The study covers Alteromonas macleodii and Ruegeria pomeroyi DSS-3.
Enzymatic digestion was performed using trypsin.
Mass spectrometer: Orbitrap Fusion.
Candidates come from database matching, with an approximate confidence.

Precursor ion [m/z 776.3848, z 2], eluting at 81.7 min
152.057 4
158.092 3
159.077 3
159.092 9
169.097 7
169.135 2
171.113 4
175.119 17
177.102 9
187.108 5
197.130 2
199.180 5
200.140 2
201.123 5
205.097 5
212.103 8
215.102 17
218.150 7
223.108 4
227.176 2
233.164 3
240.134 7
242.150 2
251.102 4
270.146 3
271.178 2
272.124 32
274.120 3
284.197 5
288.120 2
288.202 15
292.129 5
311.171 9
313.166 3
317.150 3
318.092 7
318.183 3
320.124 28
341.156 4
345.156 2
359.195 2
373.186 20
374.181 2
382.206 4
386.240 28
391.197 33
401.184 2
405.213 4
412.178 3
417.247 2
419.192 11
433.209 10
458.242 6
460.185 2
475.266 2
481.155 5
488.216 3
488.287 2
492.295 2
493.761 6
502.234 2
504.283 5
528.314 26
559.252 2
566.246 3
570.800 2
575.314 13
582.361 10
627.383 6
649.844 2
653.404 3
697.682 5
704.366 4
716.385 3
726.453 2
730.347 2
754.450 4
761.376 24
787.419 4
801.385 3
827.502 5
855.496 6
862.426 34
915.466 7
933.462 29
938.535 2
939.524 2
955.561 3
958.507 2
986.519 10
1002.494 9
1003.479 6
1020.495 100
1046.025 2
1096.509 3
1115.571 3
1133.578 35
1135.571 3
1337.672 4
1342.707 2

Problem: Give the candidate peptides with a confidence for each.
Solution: {"VDGFISATGESAELR": "99%"}

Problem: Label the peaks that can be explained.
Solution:
1020.495	y10
1133.578	y11
862.426	y8
391.197	a4
272.124	b3
933.462	y9
320.124	internal DGF
761.376	y7
215.102	b2
175.119	y1
288.202	y2
575.314	y5
419.192	b4
433.209	internal DGFI
177.102	internal GF-CO
201.123	internal IS
205.097	internal GF
187.108	a2
1337.672	y13
405.213	internal GFIS
158.092	y1-NH3
159.077	internal SA
318.183	internal GFI
1115.571	y11-H2O
488.287	y4
271.178	y2-NH3
288.120	internal TGE
502.234	y10-NH3++
401.184	b4-H2O
417.247	y3
Apparently also in the isolation window: ILGHASHAQAPGWFTTAPVPAAK (3+, m/z 776.75): y2 218.150, b2 227.176, b3 284.197, y4 386.240, b5 492.295, y6 582.361, b7 716.385, y8 754.450, b8 787.419, y9 855.496, b10 986.519, y13 1342.707